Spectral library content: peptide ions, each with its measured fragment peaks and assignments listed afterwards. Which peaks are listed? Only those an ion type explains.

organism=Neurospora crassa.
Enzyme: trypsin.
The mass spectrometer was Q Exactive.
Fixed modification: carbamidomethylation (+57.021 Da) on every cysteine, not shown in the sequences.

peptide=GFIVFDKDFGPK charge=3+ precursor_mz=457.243
  (120.081,100) imm(F)
  (129.103,11) y1-H2O
  (130.087,2) y1-NH3
  (147.113,5) y1
  (155.081,1) internal-GP
  (177.103,57) a2
  (185.165,24) internal-IV-CO
  (205.098,8) b2
  (213.160,7) internal-IV
  (219.150,9) internal-VF-CO
  (226.155,3) y2-H2O
  (235.108,3) internal-FD-CO
  (244.130,3) internal-DK
  (244.167,8) y2
  (247.145,1) internal-VF
  (263.103,2) internal-FD
  (301.188,10) y3
  (318.182,1) b3
  (403.707,1) y7++
  (448.258,21) y4
  (477.241,10) y8++
  (506.224,4) internal-FDKD
  (526.775,4) y9++
  (563.286,9) y5
  (691.376,11) y6
  (806.406,19) y7
  (953.474,19) y8
  (1052.536,2) y9
Estimated probability: 0.99

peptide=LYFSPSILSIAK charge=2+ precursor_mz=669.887
  (120.081,61) imm(F)
  (129.103,23) y1-H2O
  (130.087,12) y1-NH3
  (136.076,100) imm(Y)
  (147.113,12) y1
  (157.098,7) internal-SP-CO
  (157.134,4) internal-IA-CO
  (167.082,6) internal-SP-H2O
  (185.092,7) internal-SP
  (185.129,5) internal-IA
  (201.124,23) y2-NH3
  (207.113,8) internal-FS-CO
  (218.151,9) y2
  (235.108,11) internal-FS
  (249.160,85) a2
  (272.125,6) internal-SPS
  (277.156,30) b2
  (280.166,9) internal-PSI-H2O
  (283.145,7) internal-YF-CO
  (298.177,11) internal-PSI
  (311.140,4) internal-YF
  (331.235,4) y3
  (332.160,4) internal-FSP
  (411.263,8) internal-PSIL
  (414.765,7) y8++
  (418.267,13) y4
  (531.353,9) y5
  (731.471,7) y7
  (828.523,21) y8
  (915.557,11) y9
  (1062.630,10) y10
Estimated probability: 0.99

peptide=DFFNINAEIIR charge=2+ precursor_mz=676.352
  (102.056,4) imm(E)
  (120.081,100) imm(F)
  (158.093,3) y1-NH3
  (175.119,18) y1
  (200.140,4) internal-NI-CO
  (215.139,20) internal-EI-CO
  (225.124,5) internal-EI-H2O
  (228.135,4) internal-NI
  (235.108,53) a2
  (243.134,14) internal-EI
  (245.092,4) b2-H2O
  (262.119,15) internal-FN
  (263.103,21) b2
  (271.177,3) y2-NH3
  (288.203,4) y2
  (315.132,4) internal-NAE
  (401.289,8) y3
  (410.170,3) b3
  (428.213,4) internal-INAE
  (530.332,4) y4
  (601.368,12) y5
  (698.388,6) y6-NH3
  (715.412,34) y6
  (828.495,16) y7
  (925.505,5) y8-NH3
  (942.538,20) y8
  (1089.610,8) y9
Estimated probability: 0.99

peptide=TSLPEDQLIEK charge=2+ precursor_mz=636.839
  (101.072,14) imm(Q)
  (102.056,13) imm(E)
  (129.103,71) y1-H2O
  (130.087,32) y1-NH3
  (147.113,47) y1
  (161.093,51) a2
  (171.077,54) b2-H2O
  (173.129,18) internal-SL-CO
  (189.088,68) b2
  (199.108,36) internal-PE-CO
  (201.124,8) internal-SL
  (227.103,35) internal-PE
  (242.150,10) internal-QL
  (244.093,22) internal-DQ
  (258.145,36) y2-H2O
  (276.156,30) y2
  (284.161,39) b3-H2O
  (342.130,60) internal-PED
  (355.126,15) internal-EDQ-H2O
  (357.177,29) internal-DQL
  (373.136,14) internal-EDQ
  (389.241,27) y3
  (470.190,74) internal-PEDQ
  (470.259,8) internal-DQLI
  (486.261,72) y8++
  (502.325,24) y4
  (583.273,100) internal-PEDQL
  (613.355,11) y5-NH3
  (630.383,19) y5
  (696.361,25) internal-PEDQLI
  (745.412,41) y6
  (874.454,42) y7
  (971.505,99) y8
Estimated probability: 0.99

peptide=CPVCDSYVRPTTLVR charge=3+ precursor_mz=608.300
  (112.087,6) imm(R-NH3)
  (133.043,49) a1
  (136.076,29) imm(Y)
  (158.092,12) y1-NH3
  (169.134,47) internal-PV-CO
  (175.120,67) y1
  (185.166,12) internal-LV-CO
  (197.129,17) internal-PV
  (213.160,7) internal-LV
  (230.095,11) a2
  (240.081,9) b2-H2O
  (257.163,5) y2-NH3
  (258.091,7) b2
  (276.066,7) internal-CD
  (357.160,34) b3
  (596.348,72) y10++
  (602.301,10) precursor-H2O+++
  (653.861,27) y11++
  (686.421,30) y6
  (725.362,9) y12-NH3++
  (733.877,100) y12++
  (783.411,59) y13++
  (831.937,22) y14++
  (924.560,11) y8-NH3
Estimated probability: 0.99

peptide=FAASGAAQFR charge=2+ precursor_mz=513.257
  (101.071,13) imm(Q)
  (112.088,12) imm(R-NH3)
  (120.081,87) imm(F)
  (158.093,23) y1-NH3
  (175.120,100) y1
  (191.118,36) a2
  (219.113,32) b2
  (649.344,20) y6
  (736.377,25) y7
  (807.413,34) y8
  (878.446,10) y9
Estimated probability: 0.90